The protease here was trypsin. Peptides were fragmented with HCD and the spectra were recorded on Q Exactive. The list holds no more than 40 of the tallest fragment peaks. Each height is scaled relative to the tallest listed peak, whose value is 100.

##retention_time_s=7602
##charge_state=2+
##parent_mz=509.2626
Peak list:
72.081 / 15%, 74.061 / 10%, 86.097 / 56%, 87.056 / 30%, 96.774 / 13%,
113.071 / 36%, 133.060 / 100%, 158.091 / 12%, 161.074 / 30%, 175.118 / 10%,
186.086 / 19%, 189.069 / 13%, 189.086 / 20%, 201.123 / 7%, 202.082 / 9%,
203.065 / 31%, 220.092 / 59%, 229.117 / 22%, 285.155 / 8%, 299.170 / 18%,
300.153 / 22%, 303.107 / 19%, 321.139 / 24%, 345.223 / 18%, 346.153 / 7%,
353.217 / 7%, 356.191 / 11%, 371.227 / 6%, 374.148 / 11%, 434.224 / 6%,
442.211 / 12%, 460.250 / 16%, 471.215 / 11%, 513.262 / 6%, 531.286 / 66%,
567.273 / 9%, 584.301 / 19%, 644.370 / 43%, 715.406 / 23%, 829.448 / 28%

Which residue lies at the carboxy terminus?
Arginine (R)

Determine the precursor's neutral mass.
The calculation (m/z − 1.00728) × 2 returns 1016.511 Da.

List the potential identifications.
1. GMNALADAVR, 99%

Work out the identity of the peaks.
72.081 imm V; 86.097 imm L/I; 87.056 imm N; 158.091 y1-NH3; 161.074 a2; 175.118 y1; 186.086 int(NA); 189.069 b2; 299.170 int(NAL); 300.153 int(LAD); 303.107 b3; 345.223 y3; 346.153 a4; 374.148 b4; 460.250 y4; 531.286 y5; 644.370 y6; 715.406 y7; 829.448 y8

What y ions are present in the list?
y1, y3, y4, y5, y6, y7 and y8.

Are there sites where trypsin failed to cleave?
No site was missed.

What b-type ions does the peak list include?
b2, b3 and b4.

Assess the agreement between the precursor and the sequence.
Calculation gives m/z 509.2609, hence an error of +3.3 ppm.